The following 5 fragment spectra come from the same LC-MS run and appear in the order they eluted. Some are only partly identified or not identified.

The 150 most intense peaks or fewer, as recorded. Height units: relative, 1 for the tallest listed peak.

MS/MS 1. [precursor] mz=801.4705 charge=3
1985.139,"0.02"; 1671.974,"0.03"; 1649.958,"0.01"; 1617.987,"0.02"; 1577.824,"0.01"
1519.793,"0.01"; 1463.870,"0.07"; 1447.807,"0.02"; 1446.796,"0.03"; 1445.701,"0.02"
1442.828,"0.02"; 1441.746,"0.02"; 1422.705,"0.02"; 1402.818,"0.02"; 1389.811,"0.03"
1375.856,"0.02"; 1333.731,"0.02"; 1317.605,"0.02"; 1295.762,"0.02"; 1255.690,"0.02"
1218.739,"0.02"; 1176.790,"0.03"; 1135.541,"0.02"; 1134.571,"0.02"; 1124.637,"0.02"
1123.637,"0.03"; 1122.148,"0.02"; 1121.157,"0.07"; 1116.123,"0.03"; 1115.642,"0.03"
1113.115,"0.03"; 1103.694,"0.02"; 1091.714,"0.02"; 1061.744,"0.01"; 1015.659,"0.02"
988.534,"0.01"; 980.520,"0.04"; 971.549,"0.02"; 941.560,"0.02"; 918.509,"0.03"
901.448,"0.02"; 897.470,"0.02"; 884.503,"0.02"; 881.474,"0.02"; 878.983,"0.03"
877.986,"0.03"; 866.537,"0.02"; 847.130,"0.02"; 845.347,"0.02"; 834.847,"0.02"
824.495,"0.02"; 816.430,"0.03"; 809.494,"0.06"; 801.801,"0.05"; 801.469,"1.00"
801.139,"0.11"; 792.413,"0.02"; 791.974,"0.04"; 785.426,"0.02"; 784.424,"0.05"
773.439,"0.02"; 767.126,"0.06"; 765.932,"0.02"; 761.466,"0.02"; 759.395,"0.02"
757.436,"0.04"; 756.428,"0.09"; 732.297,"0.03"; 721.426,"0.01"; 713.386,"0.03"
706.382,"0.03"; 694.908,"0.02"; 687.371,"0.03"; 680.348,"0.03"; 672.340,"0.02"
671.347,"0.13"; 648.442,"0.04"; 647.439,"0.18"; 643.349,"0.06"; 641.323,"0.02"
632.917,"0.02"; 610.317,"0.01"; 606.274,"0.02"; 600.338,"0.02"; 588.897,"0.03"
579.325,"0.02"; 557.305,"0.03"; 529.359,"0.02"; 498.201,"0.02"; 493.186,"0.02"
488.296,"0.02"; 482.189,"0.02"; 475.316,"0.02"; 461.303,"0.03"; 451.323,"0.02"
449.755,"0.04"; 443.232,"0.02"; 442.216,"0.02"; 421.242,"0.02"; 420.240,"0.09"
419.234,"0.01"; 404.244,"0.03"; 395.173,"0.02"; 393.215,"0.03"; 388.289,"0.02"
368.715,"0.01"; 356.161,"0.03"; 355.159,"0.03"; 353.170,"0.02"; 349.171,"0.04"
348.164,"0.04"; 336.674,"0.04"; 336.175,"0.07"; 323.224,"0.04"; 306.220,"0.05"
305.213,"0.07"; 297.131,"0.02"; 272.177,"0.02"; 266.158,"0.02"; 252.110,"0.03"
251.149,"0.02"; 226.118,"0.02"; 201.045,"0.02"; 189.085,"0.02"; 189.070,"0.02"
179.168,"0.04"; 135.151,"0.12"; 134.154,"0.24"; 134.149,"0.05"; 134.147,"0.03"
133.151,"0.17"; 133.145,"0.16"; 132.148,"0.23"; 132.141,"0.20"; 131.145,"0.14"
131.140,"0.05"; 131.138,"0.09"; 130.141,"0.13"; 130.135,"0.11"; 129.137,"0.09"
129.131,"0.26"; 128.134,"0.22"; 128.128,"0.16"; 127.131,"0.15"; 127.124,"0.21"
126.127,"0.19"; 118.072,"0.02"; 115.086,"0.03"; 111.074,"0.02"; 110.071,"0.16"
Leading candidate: [TMTpro]-DHNIPQESPK[TMTpro]PVK[TMTpro] selected as M+1
Confidence in the match: confident
Theoretical neutral mass: 2400.3947 Da | Share of listed intensity explained: 70% | Observed mass: 2401.390 Da (M+1 peak)
Assignments:
- H immonium, 110.071
- H immonium M+1, 111.074
- tag reporter, 126.127
- tag reporter, 127.124
- tag reporter, 127.131
- tag reporter, 128.128
- tag reporter, 128.134
- tag reporter, 129.131
- tag reporter, 129.137
- tag reporter, 130.135
- tag reporter, 130.141
- tag reporter, 131.138
- tag reporter, 131.140
- tag reporter, 131.145
- tag reporter, 132.141
- tag reporter, 132.148
- tag reporter, 133.145
- tag reporter, 133.151
- tag reporter, 134.147
- tag reporter, 134.149
- tag reporter, 134.154
- tag reporter, 135.151
- whole tag, 305.213
- b3++, 336.175
- b3++ M+1, 336.674
- int(PQE), 355.159
- b1+, 420.240
- b1+ M+1, 421.242
- y1+, 451.323
- b2+, 557.305
- y5++, 588.897
- a3+, 643.349
- y3+, 647.439
- y3+ M+1, 648.442
- b3+, 671.347
- a4+, 756.428
- a4+ M+1, 757.436
- b4+, 784.424
- b4+ M+1, 785.426
- parent+++, 801.139
- parent+++ M+1, 801.469
- parent+++ M+2, 801.801
- y9++, 809.494
- b10++, 877.986
- b5+, 881.474
- int(PQESPK[TMTpro]), 971.549
- y5+, 1176.790
- y7-NH3+, 1375.856
- y9+, 1617.987

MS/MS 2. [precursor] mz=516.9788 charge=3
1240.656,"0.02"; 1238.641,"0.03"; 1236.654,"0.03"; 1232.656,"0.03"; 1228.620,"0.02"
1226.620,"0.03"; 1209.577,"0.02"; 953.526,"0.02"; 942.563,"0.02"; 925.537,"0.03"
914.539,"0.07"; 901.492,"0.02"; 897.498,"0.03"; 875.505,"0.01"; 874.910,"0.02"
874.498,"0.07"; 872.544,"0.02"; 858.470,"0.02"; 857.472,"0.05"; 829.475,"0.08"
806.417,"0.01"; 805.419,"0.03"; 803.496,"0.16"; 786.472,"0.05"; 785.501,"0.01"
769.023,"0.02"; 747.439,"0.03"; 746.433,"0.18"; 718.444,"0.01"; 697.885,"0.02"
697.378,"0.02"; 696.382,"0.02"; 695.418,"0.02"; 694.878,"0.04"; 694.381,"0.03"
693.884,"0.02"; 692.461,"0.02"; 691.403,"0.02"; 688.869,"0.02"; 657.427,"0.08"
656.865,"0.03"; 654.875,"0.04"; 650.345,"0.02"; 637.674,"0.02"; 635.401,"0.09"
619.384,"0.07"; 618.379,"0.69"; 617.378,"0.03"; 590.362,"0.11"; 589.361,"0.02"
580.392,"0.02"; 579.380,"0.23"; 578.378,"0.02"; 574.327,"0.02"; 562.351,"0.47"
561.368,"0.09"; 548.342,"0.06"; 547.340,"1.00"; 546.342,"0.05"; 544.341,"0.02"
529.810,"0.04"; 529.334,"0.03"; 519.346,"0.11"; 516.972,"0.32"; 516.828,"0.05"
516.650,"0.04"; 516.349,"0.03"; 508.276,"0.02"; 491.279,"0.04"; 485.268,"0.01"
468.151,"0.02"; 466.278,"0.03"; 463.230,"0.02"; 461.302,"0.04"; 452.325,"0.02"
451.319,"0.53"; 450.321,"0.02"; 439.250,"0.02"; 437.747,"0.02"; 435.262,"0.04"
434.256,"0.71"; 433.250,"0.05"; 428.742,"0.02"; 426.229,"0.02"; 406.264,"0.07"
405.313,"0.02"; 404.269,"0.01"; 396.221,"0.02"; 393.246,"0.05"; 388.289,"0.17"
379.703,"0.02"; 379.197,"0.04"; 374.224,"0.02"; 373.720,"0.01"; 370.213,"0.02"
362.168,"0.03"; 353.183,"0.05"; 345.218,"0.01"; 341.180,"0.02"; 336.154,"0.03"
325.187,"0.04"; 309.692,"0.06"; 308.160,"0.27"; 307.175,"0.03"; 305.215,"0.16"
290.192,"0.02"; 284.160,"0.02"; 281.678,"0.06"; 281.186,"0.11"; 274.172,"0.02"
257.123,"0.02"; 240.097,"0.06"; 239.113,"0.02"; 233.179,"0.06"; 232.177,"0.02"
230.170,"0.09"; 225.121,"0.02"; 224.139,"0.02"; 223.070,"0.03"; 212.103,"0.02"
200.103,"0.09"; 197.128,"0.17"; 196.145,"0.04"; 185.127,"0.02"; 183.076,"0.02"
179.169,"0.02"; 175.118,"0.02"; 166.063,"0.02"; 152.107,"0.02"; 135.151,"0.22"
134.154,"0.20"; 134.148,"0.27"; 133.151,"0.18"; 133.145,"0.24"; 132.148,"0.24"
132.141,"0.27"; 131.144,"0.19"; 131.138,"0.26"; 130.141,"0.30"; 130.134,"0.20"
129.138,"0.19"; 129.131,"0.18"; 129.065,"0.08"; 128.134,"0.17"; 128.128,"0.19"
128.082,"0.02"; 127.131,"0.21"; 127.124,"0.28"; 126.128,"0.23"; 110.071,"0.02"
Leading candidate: not identified
Observed mass: 1547.915 Da

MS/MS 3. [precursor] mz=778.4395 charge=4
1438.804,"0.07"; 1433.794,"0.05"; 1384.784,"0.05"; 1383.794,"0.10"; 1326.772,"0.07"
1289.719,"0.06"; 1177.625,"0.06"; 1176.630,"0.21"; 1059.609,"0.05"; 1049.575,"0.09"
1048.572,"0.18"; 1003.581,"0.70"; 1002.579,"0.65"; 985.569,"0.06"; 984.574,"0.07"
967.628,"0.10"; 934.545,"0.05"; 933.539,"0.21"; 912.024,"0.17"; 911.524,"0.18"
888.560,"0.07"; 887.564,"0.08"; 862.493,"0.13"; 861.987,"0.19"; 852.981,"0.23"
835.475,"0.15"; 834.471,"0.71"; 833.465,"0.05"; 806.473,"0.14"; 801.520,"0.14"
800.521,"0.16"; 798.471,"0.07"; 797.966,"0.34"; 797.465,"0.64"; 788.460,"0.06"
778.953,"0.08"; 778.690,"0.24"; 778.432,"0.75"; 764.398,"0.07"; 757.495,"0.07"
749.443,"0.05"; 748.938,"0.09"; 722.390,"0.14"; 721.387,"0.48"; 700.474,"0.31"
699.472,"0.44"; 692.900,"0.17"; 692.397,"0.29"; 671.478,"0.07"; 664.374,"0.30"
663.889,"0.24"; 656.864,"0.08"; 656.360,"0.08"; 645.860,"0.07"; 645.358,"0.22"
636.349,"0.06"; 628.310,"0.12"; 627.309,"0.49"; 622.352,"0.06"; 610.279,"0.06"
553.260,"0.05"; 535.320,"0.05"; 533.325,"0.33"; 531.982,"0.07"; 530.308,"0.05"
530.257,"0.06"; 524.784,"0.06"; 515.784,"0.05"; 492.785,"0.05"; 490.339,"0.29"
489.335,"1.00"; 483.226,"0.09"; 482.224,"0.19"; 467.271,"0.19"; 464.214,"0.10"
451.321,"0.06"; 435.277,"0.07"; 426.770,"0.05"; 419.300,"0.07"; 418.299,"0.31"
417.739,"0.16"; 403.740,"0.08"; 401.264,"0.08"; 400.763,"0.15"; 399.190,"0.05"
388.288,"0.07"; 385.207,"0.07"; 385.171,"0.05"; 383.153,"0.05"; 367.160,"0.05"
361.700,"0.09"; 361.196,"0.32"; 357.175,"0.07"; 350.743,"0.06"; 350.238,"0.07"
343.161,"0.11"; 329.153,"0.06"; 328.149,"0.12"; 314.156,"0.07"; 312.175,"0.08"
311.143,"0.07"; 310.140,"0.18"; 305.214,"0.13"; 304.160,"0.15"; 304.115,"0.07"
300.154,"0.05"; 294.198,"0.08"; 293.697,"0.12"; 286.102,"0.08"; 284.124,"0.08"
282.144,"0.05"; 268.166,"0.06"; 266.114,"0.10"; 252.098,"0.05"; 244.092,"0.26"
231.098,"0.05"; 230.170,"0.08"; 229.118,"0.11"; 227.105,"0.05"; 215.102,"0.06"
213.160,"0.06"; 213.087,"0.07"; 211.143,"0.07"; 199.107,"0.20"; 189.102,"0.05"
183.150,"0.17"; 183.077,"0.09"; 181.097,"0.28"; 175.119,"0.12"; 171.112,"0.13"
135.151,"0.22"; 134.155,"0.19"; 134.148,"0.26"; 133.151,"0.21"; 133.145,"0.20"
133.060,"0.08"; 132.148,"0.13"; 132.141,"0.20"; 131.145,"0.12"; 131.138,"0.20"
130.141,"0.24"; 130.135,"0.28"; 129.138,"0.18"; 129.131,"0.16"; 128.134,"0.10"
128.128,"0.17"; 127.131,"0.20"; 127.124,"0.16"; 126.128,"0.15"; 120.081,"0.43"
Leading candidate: [TMTpro]-K[Succinyl]MGLVDQLVEPLGPGLK[TMTpro]PPEER
Confidence in the match: probable
Theoretical neutral mass: 3109.7343 Da | Share of listed intensity explained: 57% | Observed mass: 3109.729 Da
Assignments:
- tag reporter, 126.128
- tag reporter, 127.124
- tag reporter, 127.131
- tag reporter, 128.128
- tag reporter, 128.134
- tag reporter, 129.131
- tag reporter, 129.138
- tag reporter, 130.135
- tag reporter, 130.141
- tag reporter, 131.138
- tag reporter, 131.145
- tag reporter, 132.141
- tag reporter, 132.148
- tag reporter, 133.145
- tag reporter, 133.151
- tag reporter, 134.148
- tag reporter, 134.155
- tag reporter, 135.151
- int(GL), 171.112
- y1+, 175.119
- int(PL-CO), 183.150
- int(PL), 211.143
- int(LV), 213.160
- int(VD), 215.102
- int(VE), 229.118
- int(DQ), 244.092
- int(PLG), 268.166
- y2+, 304.160
- whole tag, 305.214
- y5++, 314.156
- int(VDQ), 343.161
- int(DQL), 357.175
- b3++, 361.196
- b3++ M+1, 361.700
- int(GLVD), 385.207
- b4++, 417.739
- b5++, 467.271
- b6-H2O++, 515.784
- b6++, 524.784
- y4+, 530.257
- y6++, 530.308
- y12+++, 531.982
- b1+, 533.325
- int(PLGPGL), 535.320
- y5-NH3+, 610.279
- y5+, 627.309
- y5+ M+1, 628.310
- b8-H2O++, 636.349
- b8++, 645.358
- b8++ M+1, 645.860
- y9++, 663.889
- b2+, 664.374
- y10++, 692.397
- y10++ M+1, 692.900
- b3+, 721.387
- b3+ M+1, 722.390
- y11++, 748.938
- y11++ M+1, 749.443
- y12-H2O++, 788.460
- y12++, 797.465
- y12++ M+1, 797.966
- y12++ M+2, 798.471
- a4+, 806.473
- b4+, 834.471
- b4+ M+1, 835.475
- y13-H2O++, 852.981
- y13++, 861.987
- y13++ M+1, 862.493
- y14++, 911.524
- y14++ M+1, 912.024
- b5+, 933.539
- b5+ M+1, 934.545
- b6+, 1048.572
- b6+ M+1, 1049.575
- y6+, 1059.609
- b7+, 1176.630
- b7+ M+1, 1177.625
- b8+, 1289.719
- y9+, 1326.772
- y10+, 1383.794

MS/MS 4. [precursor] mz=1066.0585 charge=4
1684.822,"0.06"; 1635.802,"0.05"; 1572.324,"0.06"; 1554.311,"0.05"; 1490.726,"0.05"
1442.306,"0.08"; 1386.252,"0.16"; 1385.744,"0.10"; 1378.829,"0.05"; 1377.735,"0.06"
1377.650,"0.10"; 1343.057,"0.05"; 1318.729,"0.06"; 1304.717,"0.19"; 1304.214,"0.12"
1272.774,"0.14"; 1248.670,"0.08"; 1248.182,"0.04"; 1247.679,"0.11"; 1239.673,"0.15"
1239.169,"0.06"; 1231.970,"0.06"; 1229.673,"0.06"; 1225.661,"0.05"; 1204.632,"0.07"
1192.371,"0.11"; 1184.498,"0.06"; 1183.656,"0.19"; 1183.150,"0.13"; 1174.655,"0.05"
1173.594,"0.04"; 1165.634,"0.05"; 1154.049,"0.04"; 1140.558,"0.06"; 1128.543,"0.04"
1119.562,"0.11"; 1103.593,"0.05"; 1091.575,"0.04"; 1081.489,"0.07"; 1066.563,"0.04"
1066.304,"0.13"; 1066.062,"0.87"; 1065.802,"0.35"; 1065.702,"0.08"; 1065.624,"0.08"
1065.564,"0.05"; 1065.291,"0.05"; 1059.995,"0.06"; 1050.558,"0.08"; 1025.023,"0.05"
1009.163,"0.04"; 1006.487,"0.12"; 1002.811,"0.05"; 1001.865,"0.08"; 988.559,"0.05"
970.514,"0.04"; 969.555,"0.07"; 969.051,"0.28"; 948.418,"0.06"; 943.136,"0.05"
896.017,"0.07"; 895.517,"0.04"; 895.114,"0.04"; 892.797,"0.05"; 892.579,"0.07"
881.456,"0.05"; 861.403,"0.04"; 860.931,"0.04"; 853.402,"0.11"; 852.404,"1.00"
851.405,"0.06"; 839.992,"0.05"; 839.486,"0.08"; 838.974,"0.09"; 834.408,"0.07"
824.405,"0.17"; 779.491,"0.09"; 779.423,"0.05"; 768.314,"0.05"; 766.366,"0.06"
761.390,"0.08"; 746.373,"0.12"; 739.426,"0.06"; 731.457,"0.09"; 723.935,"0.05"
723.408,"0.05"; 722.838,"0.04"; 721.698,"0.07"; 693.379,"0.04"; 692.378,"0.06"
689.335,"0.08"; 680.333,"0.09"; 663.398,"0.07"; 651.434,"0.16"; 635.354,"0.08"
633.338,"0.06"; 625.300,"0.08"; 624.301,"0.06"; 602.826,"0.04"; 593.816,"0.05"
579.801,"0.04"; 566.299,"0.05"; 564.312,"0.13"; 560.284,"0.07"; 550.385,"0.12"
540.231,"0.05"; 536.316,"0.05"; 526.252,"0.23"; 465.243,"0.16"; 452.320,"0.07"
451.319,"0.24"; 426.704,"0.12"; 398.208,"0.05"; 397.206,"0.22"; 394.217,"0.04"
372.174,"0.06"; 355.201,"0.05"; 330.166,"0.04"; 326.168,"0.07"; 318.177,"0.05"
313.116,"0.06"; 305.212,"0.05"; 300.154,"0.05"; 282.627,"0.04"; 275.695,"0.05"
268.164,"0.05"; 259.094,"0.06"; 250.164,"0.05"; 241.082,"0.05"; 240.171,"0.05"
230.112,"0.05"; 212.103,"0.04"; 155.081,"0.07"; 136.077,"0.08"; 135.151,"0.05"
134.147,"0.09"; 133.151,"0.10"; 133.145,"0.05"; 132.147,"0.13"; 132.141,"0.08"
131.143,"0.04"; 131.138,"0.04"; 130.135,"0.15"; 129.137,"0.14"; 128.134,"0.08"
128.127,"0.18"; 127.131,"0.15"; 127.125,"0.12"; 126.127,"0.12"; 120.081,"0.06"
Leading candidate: [TMTpro]-C[Carbamidomethyl]VAGC[Carbamidomethyl]PGLEELYLESNNIFISERPTDVLQTVK[TMTpro] selected as M+1
Confidence in the match: confident
Theoretical neutral mass: 4259.2103 Da | Share of listed intensity explained: 66% | Observed mass: 4260.205 Da (M+1 peak)
Assignments:
- F immonium, 120.081
- tag reporter, 126.127
- tag reporter, 127.125
- tag reporter, 127.131
- tag reporter, 128.127
- tag reporter, 128.134
- tag reporter, 129.137
- tag reporter, 130.135
- tag reporter, 131.138
- tag reporter, 131.143
- tag reporter, 132.141
- tag reporter, 132.147
- tag reporter, 133.145
- tag reporter, 133.151
- tag reporter, 134.147
- tag reporter, 135.151
- Y immonium, 136.077
- int(PG), 155.081
- int(QT-H2O), 212.103
- int(QT), 230.112
- int(EE-H2O), 241.082
- int(EE), 259.094
- int(PGL), 268.164
- y2++, 275.695
- int(GLE), 300.154
- whole tag, 305.212
- int(LES), 330.166
- int(LEE), 372.174
- int(PGLE), 397.206
- int(PGLE) M+1, 398.208
- y1+, 451.319
- y1+ M+1, 452.320
- b1+, 465.243
- int(PGLEE), 526.252
- a2+, 536.316
- y2+, 550.385
- b2+, 564.312
- b3+, 635.354
- y3+, 651.434
- b4+, 692.378
- b4+ M+1, 693.379
- y4+, 779.491
- a5+, 824.405
- y12++, 838.974
- b5+, 852.404
- b5+ M+1, 853.402
- y5+, 892.579
- y13++, 895.517
- y13++ M+1, 896.017
- y14++, 969.051
- y14++ M+1, 969.555
- b7+, 1006.487
- parent++++, 1065.802
- parent++++ M+1, 1066.062
- parent++++ M+2, 1066.304
- parent++++ M+3, 1066.563
- b8+, 1119.562
- y18-NH3++, 1174.655
- y18++, 1183.150
- y18++ M+1, 1183.656
- y19-NH3++, 1239.169
- y19-NH3++ M+1, 1239.673
- y19++, 1247.679
- y19++ M+1, 1248.182
- y20++, 1304.214
- y20++ M+1, 1304.717
- b10+, 1377.650
- y21++, 1385.744
- y21++ M+1, 1386.252
- y22++, 1442.306
- b11+, 1490.726
- b12-H2O+, 1635.802
- b27++, 1684.822

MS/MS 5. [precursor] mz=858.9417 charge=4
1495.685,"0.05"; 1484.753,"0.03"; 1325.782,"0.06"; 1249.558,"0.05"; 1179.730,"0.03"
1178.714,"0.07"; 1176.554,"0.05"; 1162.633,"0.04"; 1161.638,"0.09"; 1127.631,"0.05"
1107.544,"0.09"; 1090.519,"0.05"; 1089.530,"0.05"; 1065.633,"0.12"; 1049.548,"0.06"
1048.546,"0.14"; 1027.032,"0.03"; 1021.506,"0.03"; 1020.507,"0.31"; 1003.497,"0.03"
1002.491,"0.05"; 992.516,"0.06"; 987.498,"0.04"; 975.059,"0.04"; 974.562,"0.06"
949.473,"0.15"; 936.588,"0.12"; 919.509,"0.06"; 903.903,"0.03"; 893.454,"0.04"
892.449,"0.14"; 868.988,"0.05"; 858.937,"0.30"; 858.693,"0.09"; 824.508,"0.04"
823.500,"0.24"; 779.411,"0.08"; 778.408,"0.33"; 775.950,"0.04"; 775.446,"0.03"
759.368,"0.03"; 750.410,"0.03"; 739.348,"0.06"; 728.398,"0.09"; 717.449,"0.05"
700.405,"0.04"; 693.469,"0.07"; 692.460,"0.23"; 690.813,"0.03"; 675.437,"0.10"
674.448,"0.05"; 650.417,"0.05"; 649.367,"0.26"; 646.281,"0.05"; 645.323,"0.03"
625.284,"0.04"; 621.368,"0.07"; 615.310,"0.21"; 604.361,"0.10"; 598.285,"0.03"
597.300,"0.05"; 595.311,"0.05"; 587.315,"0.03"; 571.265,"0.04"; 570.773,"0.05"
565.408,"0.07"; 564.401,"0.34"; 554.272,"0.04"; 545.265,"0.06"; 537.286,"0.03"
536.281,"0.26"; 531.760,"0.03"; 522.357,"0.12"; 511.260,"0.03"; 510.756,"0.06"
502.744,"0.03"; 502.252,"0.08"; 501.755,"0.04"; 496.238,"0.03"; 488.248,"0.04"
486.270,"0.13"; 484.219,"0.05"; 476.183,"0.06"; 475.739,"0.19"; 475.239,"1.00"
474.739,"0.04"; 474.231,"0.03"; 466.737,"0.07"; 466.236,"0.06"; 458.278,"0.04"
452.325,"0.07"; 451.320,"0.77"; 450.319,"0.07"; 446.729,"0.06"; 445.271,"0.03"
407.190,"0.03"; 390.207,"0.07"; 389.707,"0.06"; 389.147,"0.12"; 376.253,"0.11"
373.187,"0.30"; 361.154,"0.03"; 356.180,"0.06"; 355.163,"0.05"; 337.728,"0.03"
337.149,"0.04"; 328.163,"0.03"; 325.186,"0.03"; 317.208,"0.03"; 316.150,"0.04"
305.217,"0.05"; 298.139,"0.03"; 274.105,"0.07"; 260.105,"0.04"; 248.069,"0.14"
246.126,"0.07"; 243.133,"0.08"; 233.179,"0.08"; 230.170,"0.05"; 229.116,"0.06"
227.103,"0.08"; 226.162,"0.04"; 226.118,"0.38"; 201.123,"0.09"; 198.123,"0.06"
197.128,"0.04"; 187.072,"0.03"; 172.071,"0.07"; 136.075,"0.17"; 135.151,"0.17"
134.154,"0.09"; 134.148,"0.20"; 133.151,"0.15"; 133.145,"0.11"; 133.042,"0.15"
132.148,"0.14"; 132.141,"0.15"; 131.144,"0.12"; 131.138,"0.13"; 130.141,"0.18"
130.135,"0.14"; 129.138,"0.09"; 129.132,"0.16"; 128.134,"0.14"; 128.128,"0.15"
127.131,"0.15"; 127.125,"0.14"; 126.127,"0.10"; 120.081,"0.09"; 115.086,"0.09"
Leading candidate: [TMTpro]-AC[Carbamidomethyl]IENGASC[Carbamidomethyl]IDISGEPQFLELMQLK[TMTpro] selected as M+1
Confidence in the match: confident
Theoretical neutral mass: 3430.7432 Da | Share of listed intensity explained: 69% | Observed mass: 3431.738 Da (M+1 peak)
Assignments:
- F immonium, 120.081
- tag reporter, 126.127
- tag reporter, 127.125
- tag reporter, 127.131
- tag reporter, 128.128
- tag reporter, 128.134
- tag reporter, 129.132
- tag reporter, 129.138
- tag reporter, 130.135
- tag reporter, 130.141
- tag reporter, 131.138
- tag reporter, 131.144
- tag reporter, 132.141
- tag reporter, 132.148
- C(cam) immonium, 133.042
- tag reporter, 133.145
- tag reporter, 133.151
- tag reporter, 134.148
- tag reporter, 134.154
- tag reporter, 135.151
- int(NG), 172.071
- int(GE), 187.072
- int(PQ-CO), 198.123
- int(IS), 201.123
- int(PQ), 226.118
- y1++, 226.162
- int(EP), 227.103
- int(ID), 229.116
- int(IE), 243.133
- int(SC[Carbamidomethyl]), 248.069
- int(MQ), 260.105
- int(SGE), 274.105
- int(DIS-H2O), 298.139
- whole tag, 305.217
- int(DIS), 316.150
- int(EPQ-H2O), 337.149
- int(EPQ), 355.163
- int(SC[Carbamidomethyl]I), 361.154
- int(PQF), 373.187
- b1+, 376.253
- int(C[Carbamidomethyl]ID), 389.147
- y1+, 451.320
- y1+ M+1, 452.325
- int(SC[Carbamidomethyl]ID), 476.183
- int(PQFL), 486.270
- b2+, 536.281
- b2+ M+1, 537.286
- y2+, 564.401
- y2+ M+1, 565.408
- int(PQFLE), 615.310
- a3+, 621.368
- b3+, 649.367
- y3-H2O+, 674.448
- y3-NH3+, 675.437
- y3+, 692.460
- y3+ M+1, 693.469
- int(PQFLEL), 728.398
- a4+, 750.410
- y10++, 775.950
- b4+, 778.408
- b4+ M+1, 779.411
- y4+, 823.500
- y4+ M+1, 824.508
- parent++++, 858.693
- parent++++ M+1, 858.937
- y12++, 868.988
- b5+, 892.449
- b5+ M+1, 893.454
- y5+, 936.588
- b6+, 949.473
- a7+, 992.516
- b7-H2O+, 1002.491
- b7-H2O+ M+1, 1003.497
- b7+, 1020.507
- b7+ M+1, 1021.506
- y6+, 1065.633
- b8-H2O+, 1089.530
- b8-NH3+, 1090.519
- b8+, 1107.544
- y7+, 1178.714
- b9-H2O+, 1249.558
- y8+, 1325.782
- b11+, 1495.685

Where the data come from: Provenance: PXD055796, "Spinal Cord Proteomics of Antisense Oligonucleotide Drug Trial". The material is from Homo sapiens. Conditions of this sample: run type: fraction series; material: spinal cord tissue; extract: high-pH reversed-phase peptide fraction; fraction: 87. Digestion: trypsin. Spectra were recorded on Orbitrap Astral using HCD fragmentation.